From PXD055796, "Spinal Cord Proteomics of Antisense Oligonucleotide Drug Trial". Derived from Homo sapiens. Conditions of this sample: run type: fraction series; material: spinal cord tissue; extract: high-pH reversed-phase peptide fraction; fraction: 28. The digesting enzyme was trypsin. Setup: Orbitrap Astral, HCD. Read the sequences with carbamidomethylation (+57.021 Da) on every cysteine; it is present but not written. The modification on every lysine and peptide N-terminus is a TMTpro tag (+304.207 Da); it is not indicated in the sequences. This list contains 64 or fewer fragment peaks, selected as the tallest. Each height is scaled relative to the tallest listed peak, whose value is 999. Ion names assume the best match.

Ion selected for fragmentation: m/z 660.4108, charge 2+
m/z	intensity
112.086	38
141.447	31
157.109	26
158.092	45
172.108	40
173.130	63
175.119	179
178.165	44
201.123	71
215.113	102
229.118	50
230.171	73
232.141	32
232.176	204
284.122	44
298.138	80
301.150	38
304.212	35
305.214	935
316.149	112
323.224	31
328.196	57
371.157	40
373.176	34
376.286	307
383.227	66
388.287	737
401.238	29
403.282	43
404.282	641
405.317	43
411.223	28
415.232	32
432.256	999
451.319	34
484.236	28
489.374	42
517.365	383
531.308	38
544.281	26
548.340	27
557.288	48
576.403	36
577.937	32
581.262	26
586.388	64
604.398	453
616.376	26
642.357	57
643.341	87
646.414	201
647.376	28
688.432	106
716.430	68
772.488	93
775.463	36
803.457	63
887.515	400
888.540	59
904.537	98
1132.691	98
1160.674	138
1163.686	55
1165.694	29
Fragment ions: [(451.32, "y1+ +K"), (548.34, "y2+ +D[-18.0106]"), (716.43, "y4+ +PA"), (803.46, "y5+ +S"), (404.28, "b1+ +V"), (517.37, "b2+ +L"), (604.40, "b3+ +S"), (772.49, "b5+ +PA"), (531.31, "y2-NH3+"), (586.39, "b3-H2O+"), (376.29, "a1+"), (489.37, "a2+"), (576.40, "a3+"), (305.21, "tag ion")]
ID: VLSPAD[-18.0106]K (90%)
Elemental formula: C48[13C]14H104N10[15N]4O16
Error: -2.7 ppm
Explained intensity: 39%
Bond coverage: 5 of 6
Protein's organism: Homo sapiens
Precursor neutral mass: 1318.807 Da
Residues the ladder does not order: P4-A5